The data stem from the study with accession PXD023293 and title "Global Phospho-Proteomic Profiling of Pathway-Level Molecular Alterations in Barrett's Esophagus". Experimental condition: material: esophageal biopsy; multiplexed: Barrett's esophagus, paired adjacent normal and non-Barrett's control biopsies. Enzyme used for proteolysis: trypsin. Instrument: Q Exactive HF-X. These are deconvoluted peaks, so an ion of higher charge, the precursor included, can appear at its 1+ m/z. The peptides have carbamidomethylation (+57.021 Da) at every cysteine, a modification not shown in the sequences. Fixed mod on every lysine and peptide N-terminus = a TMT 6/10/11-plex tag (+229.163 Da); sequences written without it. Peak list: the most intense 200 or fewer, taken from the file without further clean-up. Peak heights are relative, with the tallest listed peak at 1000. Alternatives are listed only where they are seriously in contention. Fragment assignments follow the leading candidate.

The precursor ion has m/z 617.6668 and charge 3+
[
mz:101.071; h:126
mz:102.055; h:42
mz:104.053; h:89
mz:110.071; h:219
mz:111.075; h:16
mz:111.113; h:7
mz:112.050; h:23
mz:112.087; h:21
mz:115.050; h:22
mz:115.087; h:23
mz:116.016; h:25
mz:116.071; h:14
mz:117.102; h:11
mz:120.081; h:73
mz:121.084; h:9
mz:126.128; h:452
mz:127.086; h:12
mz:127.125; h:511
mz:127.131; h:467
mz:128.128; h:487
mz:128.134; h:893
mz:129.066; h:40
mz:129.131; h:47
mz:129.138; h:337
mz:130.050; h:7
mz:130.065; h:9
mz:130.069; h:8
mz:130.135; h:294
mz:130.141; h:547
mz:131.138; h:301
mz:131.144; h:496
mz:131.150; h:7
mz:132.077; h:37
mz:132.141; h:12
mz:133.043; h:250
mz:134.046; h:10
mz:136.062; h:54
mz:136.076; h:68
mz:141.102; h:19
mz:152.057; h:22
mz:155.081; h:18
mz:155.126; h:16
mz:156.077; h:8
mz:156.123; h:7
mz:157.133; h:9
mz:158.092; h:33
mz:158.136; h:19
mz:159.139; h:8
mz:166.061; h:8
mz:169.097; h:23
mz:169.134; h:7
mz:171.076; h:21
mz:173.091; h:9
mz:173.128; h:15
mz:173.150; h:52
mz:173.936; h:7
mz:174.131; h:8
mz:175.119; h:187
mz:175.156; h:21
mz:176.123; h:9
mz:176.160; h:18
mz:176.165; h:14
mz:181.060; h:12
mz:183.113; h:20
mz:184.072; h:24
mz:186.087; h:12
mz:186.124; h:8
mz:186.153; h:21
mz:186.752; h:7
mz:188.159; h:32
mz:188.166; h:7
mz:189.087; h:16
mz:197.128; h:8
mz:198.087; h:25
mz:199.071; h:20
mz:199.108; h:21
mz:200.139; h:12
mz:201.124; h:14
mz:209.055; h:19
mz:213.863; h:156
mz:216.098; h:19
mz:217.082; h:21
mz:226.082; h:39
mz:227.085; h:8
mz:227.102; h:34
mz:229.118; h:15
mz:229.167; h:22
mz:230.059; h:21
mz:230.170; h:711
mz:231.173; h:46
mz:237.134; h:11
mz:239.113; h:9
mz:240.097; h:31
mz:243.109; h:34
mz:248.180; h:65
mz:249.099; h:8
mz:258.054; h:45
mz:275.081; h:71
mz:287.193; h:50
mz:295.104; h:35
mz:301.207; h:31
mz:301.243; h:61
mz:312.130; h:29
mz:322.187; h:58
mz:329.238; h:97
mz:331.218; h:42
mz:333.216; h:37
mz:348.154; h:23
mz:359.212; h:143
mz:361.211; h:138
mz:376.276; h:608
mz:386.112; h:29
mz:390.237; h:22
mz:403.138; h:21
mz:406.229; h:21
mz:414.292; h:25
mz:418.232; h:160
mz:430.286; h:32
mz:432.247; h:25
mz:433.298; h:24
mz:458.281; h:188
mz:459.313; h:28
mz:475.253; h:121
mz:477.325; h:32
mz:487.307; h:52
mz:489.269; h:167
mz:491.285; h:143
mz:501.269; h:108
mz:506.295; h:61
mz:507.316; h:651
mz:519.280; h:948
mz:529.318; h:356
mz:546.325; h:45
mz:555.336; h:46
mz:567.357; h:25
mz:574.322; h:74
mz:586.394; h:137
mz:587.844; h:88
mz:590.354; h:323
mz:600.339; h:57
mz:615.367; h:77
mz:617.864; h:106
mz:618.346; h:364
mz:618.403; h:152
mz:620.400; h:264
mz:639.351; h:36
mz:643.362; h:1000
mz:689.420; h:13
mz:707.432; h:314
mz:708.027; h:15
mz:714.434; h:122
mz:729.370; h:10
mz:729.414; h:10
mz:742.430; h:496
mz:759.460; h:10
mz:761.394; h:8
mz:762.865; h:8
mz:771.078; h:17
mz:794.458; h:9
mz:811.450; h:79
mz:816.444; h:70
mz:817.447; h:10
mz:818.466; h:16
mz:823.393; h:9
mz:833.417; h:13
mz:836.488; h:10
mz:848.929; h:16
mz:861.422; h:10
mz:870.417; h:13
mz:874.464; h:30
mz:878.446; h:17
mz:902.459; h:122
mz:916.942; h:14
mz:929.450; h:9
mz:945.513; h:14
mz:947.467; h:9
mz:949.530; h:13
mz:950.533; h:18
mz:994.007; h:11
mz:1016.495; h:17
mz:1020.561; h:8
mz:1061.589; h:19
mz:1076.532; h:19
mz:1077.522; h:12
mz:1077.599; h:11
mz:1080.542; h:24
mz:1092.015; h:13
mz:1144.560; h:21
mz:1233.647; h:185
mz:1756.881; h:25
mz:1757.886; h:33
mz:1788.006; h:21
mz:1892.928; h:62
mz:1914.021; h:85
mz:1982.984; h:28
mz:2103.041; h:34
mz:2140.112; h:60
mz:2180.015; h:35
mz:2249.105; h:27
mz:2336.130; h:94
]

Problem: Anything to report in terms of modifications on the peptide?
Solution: No, none.

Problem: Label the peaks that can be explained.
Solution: {"376.276": "y1 +K", "507.316": "y2 +M", "620.400": "y3 +L", "707.432": "y4 +S", "949.530": "y6 +NQ", "359.212": "b1 +E", "458.281": "b2 +V", "529.318": "b3 +A", "643.362": "b4 +N", "742.430": "b5 +V", "902.459": "b6 +C", "1016.495": "b7 +N", "1144.560": "b8 +Q", "689.420": "y4-H2O", "818.466": "y5-NH3", "331.218": "a1", "430.286": "a2", "615.367": "a4", "714.434": "a5", "874.464": "a6", "403.138": "int(CNQ)", "101.071": "immonium Q", "102.055": "immonium E", "104.053": "immonium M", "133.043": "immonium C(cam)", "230.170": "cleaved tag", "126.128": "reporter ion", "127.125": "reporter ion", "127.131": "reporter ion", "128.128": "reporter ion", "128.134": "reporter ion", "129.131": "reporter ion", "129.138": "reporter ion", "130.135": "reporter ion", "130.141": "reporter ion", "131.138": "reporter ion", "131.144": "reporter ion", "131.150": "reporter ion", "134.046": "immonium C(cam) 13C", "231.173": "cleaved tag 13C"}

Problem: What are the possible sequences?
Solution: EVANVCNQSLMK
Match probability: 0.99